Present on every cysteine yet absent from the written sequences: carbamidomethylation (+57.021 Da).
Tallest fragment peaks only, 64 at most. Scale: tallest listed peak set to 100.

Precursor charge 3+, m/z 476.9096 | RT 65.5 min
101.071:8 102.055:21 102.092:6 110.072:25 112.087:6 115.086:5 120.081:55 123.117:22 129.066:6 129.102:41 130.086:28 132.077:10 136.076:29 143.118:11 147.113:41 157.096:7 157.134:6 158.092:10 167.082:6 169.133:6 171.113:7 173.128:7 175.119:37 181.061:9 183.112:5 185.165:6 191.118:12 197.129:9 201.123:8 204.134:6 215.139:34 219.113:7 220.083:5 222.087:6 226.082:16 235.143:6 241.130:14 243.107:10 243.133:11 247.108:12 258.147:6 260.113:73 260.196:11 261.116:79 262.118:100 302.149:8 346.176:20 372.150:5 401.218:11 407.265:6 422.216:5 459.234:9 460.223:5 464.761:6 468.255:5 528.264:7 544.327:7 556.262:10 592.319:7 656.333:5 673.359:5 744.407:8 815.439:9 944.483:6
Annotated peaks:
147.113: y1
260.196: y2
407.265: y3
204.134: y3^2
544.327: y4
673.359: y5
744.407: y6
815.439: y7
944.483: y8
243.133: b2
129.102: y1-H2O
130.086: y1-NH3
656.333: y5-NH3
528.264: y9-NH3^2
215.139: a2
372.150: ENQ internal
101.071: imm Q
102.055: imm E
110.072: imm H
120.081: imm F
Suggested sequence: LENQEAAEHFLK
Confidence: 99%
Mods: none; Chemical formula: C63H97N17O21; Calculated mass: 1427.7045 Da; Intensity explained: 34%; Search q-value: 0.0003; From protein: Ribosome biogenesis protein NOP53 (Y39B6A.33, Q9NEU5); Protein's organism: Caenorhabditis elegans

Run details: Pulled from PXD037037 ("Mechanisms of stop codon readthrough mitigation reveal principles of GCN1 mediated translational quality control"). The study's record names Caenorhabditis elegans and Homo sapiens. The proteins had been digested by trypsin. Mass spectrometer Q Exactive HF, fragmentation HCD.